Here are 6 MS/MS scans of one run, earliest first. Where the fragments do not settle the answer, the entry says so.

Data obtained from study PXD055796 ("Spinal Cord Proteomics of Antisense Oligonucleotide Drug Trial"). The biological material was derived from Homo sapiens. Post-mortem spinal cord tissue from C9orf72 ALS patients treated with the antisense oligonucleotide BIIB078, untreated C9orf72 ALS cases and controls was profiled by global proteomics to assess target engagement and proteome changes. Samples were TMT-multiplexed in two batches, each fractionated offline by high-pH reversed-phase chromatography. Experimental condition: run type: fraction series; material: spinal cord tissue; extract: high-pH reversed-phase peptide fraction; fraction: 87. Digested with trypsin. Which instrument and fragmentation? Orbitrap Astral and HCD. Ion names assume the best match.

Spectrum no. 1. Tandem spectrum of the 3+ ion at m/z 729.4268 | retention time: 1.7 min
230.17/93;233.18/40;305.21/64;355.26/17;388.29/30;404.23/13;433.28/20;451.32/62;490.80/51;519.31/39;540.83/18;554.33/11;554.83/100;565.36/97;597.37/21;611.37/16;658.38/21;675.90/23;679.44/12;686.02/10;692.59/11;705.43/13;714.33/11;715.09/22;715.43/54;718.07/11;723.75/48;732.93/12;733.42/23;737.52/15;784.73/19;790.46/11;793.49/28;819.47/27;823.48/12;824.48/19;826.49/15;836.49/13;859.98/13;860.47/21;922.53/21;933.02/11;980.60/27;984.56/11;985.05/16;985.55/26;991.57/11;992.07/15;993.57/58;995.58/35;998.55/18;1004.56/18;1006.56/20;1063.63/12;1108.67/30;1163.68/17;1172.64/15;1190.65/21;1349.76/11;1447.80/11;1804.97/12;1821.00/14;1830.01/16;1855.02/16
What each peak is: b5++ at 554.83 | y2+ at 565.36 | tag ion at 305.21 | y1+ at 451.32 | b3++ at 490.80 | prec-NH3+++ at 723.75 | b4++ at 519.31 | b5+ at 1108.67 | b3+ at 980.60 | y4-NH3+ at 819.47 | b8++ at 733.42 | b7++ at 675.90 | b6++ at 611.37 | b1+ at 737.52 | y4+ at 836.49 | b8-H2O+ at 1447.80
Ranked matches:
* (tmtpro)-K(tmtpro)QDGAIEN(deam)RNK(tmtpro) 80%
* (tmtpro)-K(tmtpro)QDGAIENRN(deam)K(tmtpro) 10%

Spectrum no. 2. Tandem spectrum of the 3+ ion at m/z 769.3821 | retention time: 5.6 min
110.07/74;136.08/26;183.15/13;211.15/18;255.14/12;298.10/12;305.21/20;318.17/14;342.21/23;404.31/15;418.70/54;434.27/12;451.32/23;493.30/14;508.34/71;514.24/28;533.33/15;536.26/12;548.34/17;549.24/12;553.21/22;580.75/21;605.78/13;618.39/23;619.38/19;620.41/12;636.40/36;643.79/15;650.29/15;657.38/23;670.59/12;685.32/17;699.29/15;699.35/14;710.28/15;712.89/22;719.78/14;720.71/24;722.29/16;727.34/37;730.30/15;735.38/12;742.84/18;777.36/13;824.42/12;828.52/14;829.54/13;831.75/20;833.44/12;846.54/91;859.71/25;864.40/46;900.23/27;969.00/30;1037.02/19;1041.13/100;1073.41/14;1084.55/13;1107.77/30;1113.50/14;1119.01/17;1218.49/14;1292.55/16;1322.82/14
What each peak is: y5+ at 846.54 | immonium H at 110.07 | y2+ at 508.34 | b4+ at 864.40 | b3+ at 727.34 | y3+ at 636.40 | b5++ at 514.24 | immonium Y at 136.08 | y3-H2O+ at 618.39 | y1+ at 451.32 | y3-NH3+ at 619.38 | a3+ at 699.35
Ranked matches:
* (tmtpro)-FDC(cam)HYC(cam)RDPLQGK(tmtpro) at M+2 90%

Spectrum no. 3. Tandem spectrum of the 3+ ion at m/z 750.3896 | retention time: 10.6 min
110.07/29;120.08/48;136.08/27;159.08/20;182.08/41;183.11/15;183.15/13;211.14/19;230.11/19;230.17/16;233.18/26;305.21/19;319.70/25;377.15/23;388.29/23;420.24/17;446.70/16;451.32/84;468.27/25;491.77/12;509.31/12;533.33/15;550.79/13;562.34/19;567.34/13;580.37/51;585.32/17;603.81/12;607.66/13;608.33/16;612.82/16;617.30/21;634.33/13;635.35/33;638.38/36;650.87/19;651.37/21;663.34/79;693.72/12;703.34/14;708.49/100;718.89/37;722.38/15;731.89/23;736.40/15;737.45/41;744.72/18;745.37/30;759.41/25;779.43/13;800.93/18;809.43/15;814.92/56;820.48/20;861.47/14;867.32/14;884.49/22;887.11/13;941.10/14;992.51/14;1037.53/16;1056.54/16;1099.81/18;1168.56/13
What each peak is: b12++ at 814.92 | y1+ at 182.08 | b4+ at 737.45 | b3+ at 638.38 | immonium H at 110.07 | immonium Y at 136.08 | b1+ at 468.27 | b5+ at 884.49 | internal-PPHIGD at 617.30 | b5-CH4SO+ at 820.48 | tag ion at 305.21 | internal-TGA at 230.11 | prec-NH3+++ at 744.72 | b8++ at 608.33 | b2+ at 567.34
Ranked matches:
* (tmtpro)-YVAVM(ox)PPHIGDQPLTGAY 85%

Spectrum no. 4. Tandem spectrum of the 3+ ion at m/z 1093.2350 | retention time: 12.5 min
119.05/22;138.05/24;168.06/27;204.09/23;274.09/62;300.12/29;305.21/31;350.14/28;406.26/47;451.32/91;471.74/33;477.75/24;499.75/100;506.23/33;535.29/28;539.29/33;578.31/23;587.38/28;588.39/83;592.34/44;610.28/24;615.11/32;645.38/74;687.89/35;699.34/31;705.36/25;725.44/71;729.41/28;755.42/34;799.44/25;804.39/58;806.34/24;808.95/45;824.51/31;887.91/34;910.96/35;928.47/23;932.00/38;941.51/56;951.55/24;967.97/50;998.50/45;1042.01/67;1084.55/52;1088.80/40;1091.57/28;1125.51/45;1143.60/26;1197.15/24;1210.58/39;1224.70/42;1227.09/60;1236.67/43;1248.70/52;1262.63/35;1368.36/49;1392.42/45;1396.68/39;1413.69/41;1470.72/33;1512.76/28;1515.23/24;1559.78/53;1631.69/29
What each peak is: b6++ at 499.75 | y1+ at 451.32 | y3+ at 725.44 | b20++ at 1227.09 | b13++ at 804.39 | b16++ at 967.97 | b1+ at 406.26 | b6+ at 998.50 | b2+ at 592.34 | b23++ at 1413.69 | b10+ at 1396.68 | y14-H2O++ at 932.00 | internal-PDHGV at 506.23 | tag ion at 305.21 | y4+ at 824.51 | internal-PSD at 300.12 | internal-PDH at 350.14
Ranked matches:
* (tmtpro)-TWPDHGVPSDPGGVLDFLEEVHHK(tmtpro) at M+1 90%

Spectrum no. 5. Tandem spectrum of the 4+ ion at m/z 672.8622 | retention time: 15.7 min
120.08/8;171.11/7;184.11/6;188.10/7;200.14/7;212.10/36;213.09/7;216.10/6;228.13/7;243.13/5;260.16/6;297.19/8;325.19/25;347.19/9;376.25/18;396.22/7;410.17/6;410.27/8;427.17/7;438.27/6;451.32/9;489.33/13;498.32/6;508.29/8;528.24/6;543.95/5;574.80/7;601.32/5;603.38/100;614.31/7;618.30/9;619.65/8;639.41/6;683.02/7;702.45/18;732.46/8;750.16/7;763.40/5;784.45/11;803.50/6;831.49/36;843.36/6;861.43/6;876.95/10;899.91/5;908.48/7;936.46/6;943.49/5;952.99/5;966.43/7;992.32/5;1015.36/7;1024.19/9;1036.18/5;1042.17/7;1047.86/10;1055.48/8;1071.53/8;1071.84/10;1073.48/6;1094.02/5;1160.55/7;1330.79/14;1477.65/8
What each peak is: b3+ at 603.38 | b5+ at 831.49 | internal-PNI at 325.19 | b1+ at 376.25 | b4+ at 702.45 | b2+ at 489.33 | y7+ at 784.45 | y3+ at 347.19 | internal-LAPN at 396.22 | internal-PNII at 438.27 | internal-GTG at 216.10 | y2+ at 260.16 | y2-NH3+ at 243.13
Ranked matches:
* (tmtpro)-ALNVEPDGTGLTC(cam)SLAPNIISQL at M+1 90%

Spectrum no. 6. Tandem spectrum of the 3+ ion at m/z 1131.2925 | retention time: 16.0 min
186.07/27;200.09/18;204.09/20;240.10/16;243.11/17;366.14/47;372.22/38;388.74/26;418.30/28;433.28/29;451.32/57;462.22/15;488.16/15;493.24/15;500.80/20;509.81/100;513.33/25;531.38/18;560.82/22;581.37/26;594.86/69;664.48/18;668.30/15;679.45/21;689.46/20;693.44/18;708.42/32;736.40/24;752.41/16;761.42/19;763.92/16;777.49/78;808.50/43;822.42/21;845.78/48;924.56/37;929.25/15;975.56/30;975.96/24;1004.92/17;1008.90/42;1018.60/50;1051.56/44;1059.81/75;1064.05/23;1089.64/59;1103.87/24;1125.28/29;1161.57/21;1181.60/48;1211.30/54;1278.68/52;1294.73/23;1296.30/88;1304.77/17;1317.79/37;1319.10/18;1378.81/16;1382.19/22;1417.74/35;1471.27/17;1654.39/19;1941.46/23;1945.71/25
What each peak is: b8+ at 1089.64 | y1+ at 451.32 | y8+ at 1278.68 | b7+ at 1018.60 | y6+ at 1051.56 | prec-NH3+++ at 1125.28 | b1+ at 418.30 | b4+ at 689.46 | y3+ at 693.44 | b2+ at 531.38
Ranked matches:
* (tmtpro)-LLTGSLEAVQVQVDNLQNLQDDLEK(tmtpro) at M+1 90%